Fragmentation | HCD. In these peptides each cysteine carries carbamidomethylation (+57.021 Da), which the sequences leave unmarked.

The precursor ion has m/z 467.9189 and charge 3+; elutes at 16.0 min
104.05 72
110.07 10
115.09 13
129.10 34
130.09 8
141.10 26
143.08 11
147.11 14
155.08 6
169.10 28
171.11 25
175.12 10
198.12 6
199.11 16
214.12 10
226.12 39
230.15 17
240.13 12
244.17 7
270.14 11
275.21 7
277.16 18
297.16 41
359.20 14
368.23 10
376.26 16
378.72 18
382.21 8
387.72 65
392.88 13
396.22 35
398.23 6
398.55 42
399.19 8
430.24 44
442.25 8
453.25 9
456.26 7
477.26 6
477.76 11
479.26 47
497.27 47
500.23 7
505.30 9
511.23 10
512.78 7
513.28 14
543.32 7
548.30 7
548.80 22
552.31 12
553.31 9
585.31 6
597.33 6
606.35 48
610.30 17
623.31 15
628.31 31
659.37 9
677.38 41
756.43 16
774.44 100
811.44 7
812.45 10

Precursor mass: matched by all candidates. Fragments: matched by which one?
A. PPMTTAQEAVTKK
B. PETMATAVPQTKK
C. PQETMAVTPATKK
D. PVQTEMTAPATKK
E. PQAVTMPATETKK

Option E. Matched fragment ions of the b and y series: 4 for A, 4 for B, 5 for C, 4 for D and 14 for E.

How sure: confident
Peak identities: {"104.05": "M immonium", "129.10": "y1-H2O", "130.09": "y1-NH3", "141.10": "internal-PA-CO", "147.11": "y1", "169.10": "internal-PA", "171.11": "internal-AV", "198.12": "a2", "226.12": "b2", "230.15": "internal-TK", "270.14": "internal-PAT", "275.21": "y2", "297.16": "b3", "368.23": "a4", "376.26": "y3", "378.72": "y7-H2O++", "387.72": "y7++", "396.22": "b4", "399.19": "internal-PATE", "453.25": "y8++", "479.26": "b5-H2O", "497.27": "b5", "500.23": "internal-PATET", "505.30": "y4", "606.35": "y5", "610.30": "b6-H2O", "628.31": "b6", "659.37": "y6-H2O", "677.38": "y6", "756.43": "y7-H2O", "774.44": "y7"}